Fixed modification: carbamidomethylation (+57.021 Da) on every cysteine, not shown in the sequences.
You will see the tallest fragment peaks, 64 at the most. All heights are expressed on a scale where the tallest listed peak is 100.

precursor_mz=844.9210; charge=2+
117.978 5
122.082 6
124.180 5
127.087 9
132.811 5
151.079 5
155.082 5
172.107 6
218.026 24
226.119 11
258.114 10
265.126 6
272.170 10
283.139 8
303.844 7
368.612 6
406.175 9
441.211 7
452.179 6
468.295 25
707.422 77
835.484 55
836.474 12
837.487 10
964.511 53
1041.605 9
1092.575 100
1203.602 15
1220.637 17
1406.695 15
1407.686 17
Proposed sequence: GPQGEQGAEGAPAAPVPR
Estimated confidence: very strong
Molecular formula: C71H113N23O25; Monoisotopic mass: 1687.8278 Da; Mass error: -0.2 ppm; Backbone bonds with an ion: 9 of 17; From protein: EMILIN-1 (Emilin1, Q99K41); Position in protein: 854-871; Species: Mus musculus; Precursor neutral mass: 1687.827 Da; Order taken from the database: G1-P2, G4-E5, G7-A8, G10-A11, P12-A14, P15-V16, P17-R18
Peaks accounted for: 272.170 y2, 468.295 y4, 707.422 y7, 835.484 y9, 964.511 y10, 1092.575 y12, 1220.637 y13, 1406.695 y15, 155.082 b2, 283.139 b3, 1203.602 y13-NH3, 265.126 b3-H2O, 452.179 b5-NH3, 127.087 a2, 226.119 PQ internal

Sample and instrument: Sample: Mus musculus. Protease used: trypsin. Mass spectrometer used: Q Exactive HF.